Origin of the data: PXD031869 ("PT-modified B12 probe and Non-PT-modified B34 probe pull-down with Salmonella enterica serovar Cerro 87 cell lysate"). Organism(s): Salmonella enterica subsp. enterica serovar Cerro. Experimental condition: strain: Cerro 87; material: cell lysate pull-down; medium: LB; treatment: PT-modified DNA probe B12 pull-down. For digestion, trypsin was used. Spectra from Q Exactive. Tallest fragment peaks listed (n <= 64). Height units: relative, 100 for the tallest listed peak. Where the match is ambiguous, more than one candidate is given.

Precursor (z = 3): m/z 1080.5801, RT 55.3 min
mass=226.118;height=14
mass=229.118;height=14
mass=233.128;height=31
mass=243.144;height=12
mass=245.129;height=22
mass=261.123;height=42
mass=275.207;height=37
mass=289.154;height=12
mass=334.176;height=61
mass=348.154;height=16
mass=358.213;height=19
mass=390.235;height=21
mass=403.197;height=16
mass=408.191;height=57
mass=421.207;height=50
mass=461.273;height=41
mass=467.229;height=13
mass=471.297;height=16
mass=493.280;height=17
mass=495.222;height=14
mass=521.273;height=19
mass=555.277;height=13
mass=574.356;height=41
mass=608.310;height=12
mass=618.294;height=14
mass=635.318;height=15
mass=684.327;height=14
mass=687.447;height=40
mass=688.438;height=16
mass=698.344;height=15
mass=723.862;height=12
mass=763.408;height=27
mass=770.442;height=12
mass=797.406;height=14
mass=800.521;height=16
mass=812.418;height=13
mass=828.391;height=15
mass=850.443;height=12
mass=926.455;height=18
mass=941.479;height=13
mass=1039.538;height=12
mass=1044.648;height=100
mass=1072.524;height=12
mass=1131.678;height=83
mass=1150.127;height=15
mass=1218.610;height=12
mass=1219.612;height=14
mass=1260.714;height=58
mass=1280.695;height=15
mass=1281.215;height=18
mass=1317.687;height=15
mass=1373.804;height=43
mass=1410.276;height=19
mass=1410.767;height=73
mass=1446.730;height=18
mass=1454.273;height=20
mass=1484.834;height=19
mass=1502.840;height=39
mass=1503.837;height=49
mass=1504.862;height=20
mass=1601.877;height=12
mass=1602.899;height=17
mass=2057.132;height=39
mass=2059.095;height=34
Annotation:
| m/z | ion |
|---|---|
| 275.207 | y(2) |
| 390.235 | y(3) |
| 461.273 | y(4) |
| 574.356 | y(5) |
| 687.447 | y(6) |
| 800.521 | y(7) |
| 1044.648 | y(9) |
| 1131.678 | y(10) |
| 1260.714 | y(11) |
| 1373.804 | y(12) |
| 1502.840 | y(13) |
| 2057.132 | y(19) |
| 1150.127 | y(21)(2+) |
| 1410.276 | y(25)(2+) |
| 334.176 | b(3) |
| 421.207 | b(4) |
| 828.391 | b(7) |
| 941.479 | b(8) |
| 1484.834 | y(13)-H2O |
| 403.197 | b(4)-H2O |
| 229.118 | VE internal |
| 233.128 | PY-CO internal |
| 243.144 | NK internal |
| 245.129 | PF internal |
| 261.123 | PY internal |
| 348.154 | SPY internal |
| 358.213 | PFI internal |
| 408.191 | PYF internal |
| 471.297 | PFIL internal |
| 495.222 | SPYF internal |
| 521.273 | PYFI internal |
| 555.277 | PETGAV internal |
| 635.318 | PYFIN internal |
| 1503.837 | y(13)+i |
Peptide call: GYLSPYFINKPETGAVELESPFILLADKK
P(correct): 0.99
Alternative assignments: n/a
Modifications: none | Formula: C153H235N33O44 | Monoisotopic mass: 3238.7166 Da | Error: +0.6 ppm | Matched intensity: 68% | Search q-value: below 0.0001 | Residues whose order the peaks leave open: G1-L3, P5-F7, N9-K10, P11-V16, P21-F22